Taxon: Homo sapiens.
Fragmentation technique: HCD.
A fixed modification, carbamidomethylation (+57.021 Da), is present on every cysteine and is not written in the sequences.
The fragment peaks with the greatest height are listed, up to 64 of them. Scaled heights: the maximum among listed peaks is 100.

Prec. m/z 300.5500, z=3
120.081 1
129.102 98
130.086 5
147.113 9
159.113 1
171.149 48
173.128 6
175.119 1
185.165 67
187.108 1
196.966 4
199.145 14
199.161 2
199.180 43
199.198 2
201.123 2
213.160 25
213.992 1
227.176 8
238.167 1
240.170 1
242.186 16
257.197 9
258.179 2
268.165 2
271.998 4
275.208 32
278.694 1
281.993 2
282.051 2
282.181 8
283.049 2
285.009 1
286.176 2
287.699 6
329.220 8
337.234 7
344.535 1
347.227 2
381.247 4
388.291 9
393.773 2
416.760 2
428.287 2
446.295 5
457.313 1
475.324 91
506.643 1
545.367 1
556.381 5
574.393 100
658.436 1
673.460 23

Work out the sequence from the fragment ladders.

The precursor at m/z 300.5500 with charge 3+ has a neutral mass of 898.628 Da.

From the C-terminus, the y series, with water plus one proton (19.018) as its origin:
y1 147.113: +128.095 = K
y2 275.208: +128.095 = K
y3 388.291: +113.083 = L/I
y4 475.324: +87.033 = S
y5 574.393: +99.069 = V
y6 673.460: +99.067 = V
MH+ minus the last y ion: 226.18 = perhaps L/I + L/I

Putting the steps together: {226.18}VVSLKK. This is not a full sequence. I and L are not distinguished.

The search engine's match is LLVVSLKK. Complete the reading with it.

Gap 226.18 -> LL (226.168)
Peptide mass: 898.622 Da (calculated).

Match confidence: 90%
Matched peaks:
m/z 129.102: y1-H2O
m/z 130.086: y1-NH3
m/z 147.113: y1
m/z 159.113: internal VS-CO
m/z 171.149: internal VV-CO
m/z 173.128: internal SL-CO
m/z 185.165: internal LV-CO
m/z 187.108: internal VS
m/z 199.145: internal VV
m/z 199.180: a2
m/z 201.123: internal SL
m/z 213.160: internal LV
m/z 227.176: b2
m/z 238.167: y4^2
m/z 242.186: internal LK
m/z 257.197: y2-H2O
m/z 258.179: y2-NH3
m/z 268.165: internal VVS-H2O
m/z 275.208: y2
m/z 278.694: y5-H2O^2
m/z 286.176: internal VVS
m/z 287.699: y5^2
m/z 329.220: internal SLK
m/z 337.234: y6^2
m/z 388.291: y3
m/z 393.773: y7^2
m/z 428.287: internal VSLK
m/z 457.313: y4-H2O
m/z 475.324: y4
m/z 556.381: y5-H2O
m/z 574.393: y5
m/z 673.460: y6